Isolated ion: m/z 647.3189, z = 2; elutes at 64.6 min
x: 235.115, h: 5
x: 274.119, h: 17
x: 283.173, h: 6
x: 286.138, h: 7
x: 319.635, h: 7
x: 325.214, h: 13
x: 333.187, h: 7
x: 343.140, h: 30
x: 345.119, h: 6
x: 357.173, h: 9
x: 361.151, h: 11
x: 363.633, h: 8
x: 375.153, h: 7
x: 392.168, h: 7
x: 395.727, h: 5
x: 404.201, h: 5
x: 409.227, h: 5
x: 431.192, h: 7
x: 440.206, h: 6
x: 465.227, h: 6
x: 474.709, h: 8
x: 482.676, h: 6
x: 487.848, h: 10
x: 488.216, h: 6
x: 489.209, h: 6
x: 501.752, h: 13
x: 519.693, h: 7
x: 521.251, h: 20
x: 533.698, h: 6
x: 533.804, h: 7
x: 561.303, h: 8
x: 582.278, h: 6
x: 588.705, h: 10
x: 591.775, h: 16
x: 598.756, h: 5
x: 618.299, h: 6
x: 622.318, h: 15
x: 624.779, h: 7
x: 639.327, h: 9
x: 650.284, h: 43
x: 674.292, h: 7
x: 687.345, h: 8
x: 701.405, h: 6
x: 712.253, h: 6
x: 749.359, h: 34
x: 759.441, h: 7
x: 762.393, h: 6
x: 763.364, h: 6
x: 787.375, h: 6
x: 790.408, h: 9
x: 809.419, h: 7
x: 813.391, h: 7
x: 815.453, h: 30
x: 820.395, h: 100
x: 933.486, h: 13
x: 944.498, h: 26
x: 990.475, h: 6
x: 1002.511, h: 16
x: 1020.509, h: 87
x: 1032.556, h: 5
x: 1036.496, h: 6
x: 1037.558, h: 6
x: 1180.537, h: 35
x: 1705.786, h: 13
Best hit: LC[Carbamidomethyl]SLAVEGMWK 99%
PTMs: carbamidomethylation on C2; Calculated monoisotopic mass: 1292.6257 Da; Source protein: NLR family pyrin domain containing 8 (NLRP8, E1BL33); Protein positions: 456-466; Order not shown by the fragments: G8-M9, W10-K11
Fragment assignments: b2 at 274.12; int. VEG at 286.14; y2 at 333.19; b3-H2O at 343.14; int. AVEG at 357.17; b3 at 361.15; y9-H2O^2 at 501.75; y4 at 521.25; y5 at 650.28; y6 at 749.36; y7 at 820.40; y8 at 933.49; y9-H2O at 1002.51; y9 at 1020.51; y10 at 1180.54

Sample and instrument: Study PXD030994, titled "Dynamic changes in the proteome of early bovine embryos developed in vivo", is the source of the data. organism=Bos taurus. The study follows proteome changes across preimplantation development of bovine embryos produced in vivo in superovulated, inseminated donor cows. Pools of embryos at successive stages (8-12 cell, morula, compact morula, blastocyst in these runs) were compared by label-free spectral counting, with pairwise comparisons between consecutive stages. Peptides were generated by digestion with trypsin. Tandem mass spectra were obtained on timsTOF Pro.